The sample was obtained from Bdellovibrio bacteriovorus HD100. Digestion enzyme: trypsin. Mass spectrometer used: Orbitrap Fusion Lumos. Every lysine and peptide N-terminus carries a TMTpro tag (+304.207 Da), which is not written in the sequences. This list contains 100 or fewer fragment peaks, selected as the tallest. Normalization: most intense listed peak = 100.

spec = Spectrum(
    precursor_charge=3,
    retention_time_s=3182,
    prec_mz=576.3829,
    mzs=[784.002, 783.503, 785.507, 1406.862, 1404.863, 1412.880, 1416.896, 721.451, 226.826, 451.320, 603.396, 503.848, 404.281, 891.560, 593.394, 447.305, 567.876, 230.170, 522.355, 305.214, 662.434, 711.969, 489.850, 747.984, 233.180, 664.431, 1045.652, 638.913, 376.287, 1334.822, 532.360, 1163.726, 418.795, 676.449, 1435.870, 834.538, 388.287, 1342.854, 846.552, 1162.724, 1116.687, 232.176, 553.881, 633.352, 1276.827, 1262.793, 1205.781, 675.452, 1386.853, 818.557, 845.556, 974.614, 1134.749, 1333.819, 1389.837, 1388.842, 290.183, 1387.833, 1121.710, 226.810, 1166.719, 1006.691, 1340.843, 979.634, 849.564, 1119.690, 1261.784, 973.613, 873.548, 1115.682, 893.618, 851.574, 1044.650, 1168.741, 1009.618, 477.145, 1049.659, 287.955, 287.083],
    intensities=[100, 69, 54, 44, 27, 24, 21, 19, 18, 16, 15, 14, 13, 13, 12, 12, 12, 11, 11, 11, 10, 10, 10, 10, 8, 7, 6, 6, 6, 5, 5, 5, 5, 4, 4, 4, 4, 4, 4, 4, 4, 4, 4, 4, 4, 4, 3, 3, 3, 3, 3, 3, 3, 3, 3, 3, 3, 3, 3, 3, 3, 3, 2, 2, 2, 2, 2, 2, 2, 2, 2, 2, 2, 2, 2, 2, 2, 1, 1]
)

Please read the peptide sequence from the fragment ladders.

The neutral mass of the precursor (m/z 576.3829, 3+) is 1726.127 Da.

For the y series, read from the C-terminus and start from water plus a proton (19.018):
y1 451.320: +432.302 = K(+304.21)
y2 522.355: +71.035 = A
y3 593.394: +71.039 = A
y4 664.431: +71.037 = A
y5 721.451: +57.020 = G
y6 834.538: +113.087 = L/I
y7 891.560: +57.022 = G
How far from the last y ion to MH+? 835.57 = tentatively K(+304.21) + V, after taking off the terminal +304.21, order unknown

b series read N-terminus first; origin at a proton (1.007):
b1 404.281: +403.274 = V with the terminal +304.21
b3 893.618: +489.337 = tentatively G + K(+304.21), order unknown
b4 1006.691: +113.073 = L/I
b? 1134.749: +128.058 = tentatively Q, or A + G, order unknown
b? 1205.781: +71.032 = A
b? 1276.827: +71.046 = A
Delta mass, final b ion to full peptide (MH+ minus water): 432.30 = K(+304.21)

Between the cleavages of b 404.281 and y 891.560, by the precursor mass: 432.30 = K(+304.21)

VKGLGAAAK is the matched peptide, and its calculated mass is 1726.129 Da. The steps do not tell L from I, so the letters chosen there are not shown by the ladders.

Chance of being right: 99%
Marked peaks: 451.320 -> y1 | 522.355 -> y2 | 593.394 -> y3 | 664.431 -> y4 | 721.451 -> y5 | 834.538 -> y6 | 891.560 -> y7 | 662.434 -> y8++ | 404.281 -> b1 | 418.795 -> b2++ | 893.618 -> b3 | 447.305 -> b3++ | 1006.691 -> b4 | 503.848 -> b4++ | 532.360 -> b5++ | 1134.749 -> b6 | 567.876 -> b6++ | 1205.781 -> b7 | 603.396 -> b7++ | 1276.827 -> b8 | 638.913 -> b8++ | 376.287 -> a1 | 305.214 -> whole tag